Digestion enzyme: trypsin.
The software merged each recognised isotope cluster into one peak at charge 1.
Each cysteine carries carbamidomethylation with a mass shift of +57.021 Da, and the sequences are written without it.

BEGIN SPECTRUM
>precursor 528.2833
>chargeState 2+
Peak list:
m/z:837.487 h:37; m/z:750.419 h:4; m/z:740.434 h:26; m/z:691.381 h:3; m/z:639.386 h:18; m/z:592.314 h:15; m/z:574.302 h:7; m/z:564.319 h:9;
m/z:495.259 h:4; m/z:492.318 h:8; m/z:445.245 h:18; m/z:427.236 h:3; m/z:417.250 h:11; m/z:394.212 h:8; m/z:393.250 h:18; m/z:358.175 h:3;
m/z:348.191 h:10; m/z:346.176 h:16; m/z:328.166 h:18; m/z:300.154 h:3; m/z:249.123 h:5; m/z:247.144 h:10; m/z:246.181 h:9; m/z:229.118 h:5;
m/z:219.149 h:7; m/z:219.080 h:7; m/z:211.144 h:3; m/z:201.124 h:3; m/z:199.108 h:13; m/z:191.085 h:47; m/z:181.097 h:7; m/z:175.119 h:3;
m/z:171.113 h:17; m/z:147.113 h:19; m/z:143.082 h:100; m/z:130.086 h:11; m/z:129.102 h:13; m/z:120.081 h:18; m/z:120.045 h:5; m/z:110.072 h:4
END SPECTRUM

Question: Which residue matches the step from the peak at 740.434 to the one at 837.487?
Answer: They sit 97.053 apart, and that matches proline (P) (residue mass 97.053).

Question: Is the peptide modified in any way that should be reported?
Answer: No, none to report.

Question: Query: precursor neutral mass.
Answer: 1054.552 Da, from (m/z − 1.00728) × 2.

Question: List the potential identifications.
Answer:
1) SMPTFVFVK (99%)

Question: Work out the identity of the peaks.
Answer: y1+ = 147.113, y2+ = 246.181, y3+ = 393.250, y4+ = 492.318, y5+ = 639.386, y6+ = 740.434, y7+ = 837.487, b2+ = 219.080, y1-H2O+ = 129.102, y1-NH3+ = 130.086, a2+ = 191.085, int PT-CO = 171.113, int PT-H2O = 181.097, int PT = 199.108, int FV-CO = 219.149, int FV = 247.144, int TF = 249.123, int PTF-H2O = 328.166, int PTF = 346.176, int TFV = 348.191, int FVF = 394.212, int PTFV = 445.245, int TFVF = 495.259, int PTFVF = 592.314, int PTFVFV = 691.381, imm F = 120.081